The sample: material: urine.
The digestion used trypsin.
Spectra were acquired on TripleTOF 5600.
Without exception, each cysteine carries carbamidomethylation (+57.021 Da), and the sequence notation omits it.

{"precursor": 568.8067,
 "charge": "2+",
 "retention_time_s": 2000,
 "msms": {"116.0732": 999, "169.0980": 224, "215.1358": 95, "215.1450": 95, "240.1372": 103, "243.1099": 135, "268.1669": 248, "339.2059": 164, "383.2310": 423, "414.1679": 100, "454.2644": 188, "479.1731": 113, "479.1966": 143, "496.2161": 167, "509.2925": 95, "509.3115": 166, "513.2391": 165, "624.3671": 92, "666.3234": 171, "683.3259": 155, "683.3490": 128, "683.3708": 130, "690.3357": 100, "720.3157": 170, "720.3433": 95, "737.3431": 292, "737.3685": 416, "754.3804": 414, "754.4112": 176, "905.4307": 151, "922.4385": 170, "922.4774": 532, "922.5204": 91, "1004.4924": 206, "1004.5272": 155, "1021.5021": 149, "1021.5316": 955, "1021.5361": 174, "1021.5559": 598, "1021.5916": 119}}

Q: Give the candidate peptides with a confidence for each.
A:
1. GNNQVGLAPAVP, confident, 99%

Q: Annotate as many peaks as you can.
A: b10 = 922.4774, y4 = 383.2310, b8-NH3 = 737.3685, b8 = 754.3804, y5 = 454.2644, b11 = 1021.5361, b7-NH3 = 666.3234, b5-NH3 = 496.2161, b5 = 513.2391, b11-NH3 = 1004.5272, b10-NH3 = 905.4307, b7 = 683.3490, b4 = 414.1679, y2 = 215.1358, y7 = 624.3671

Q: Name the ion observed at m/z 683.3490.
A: m/z 683.3490 is identified as b7, representing the first 7 residues (GNNQVGL), charge 1+.

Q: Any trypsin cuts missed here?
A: Missed cleavages: none.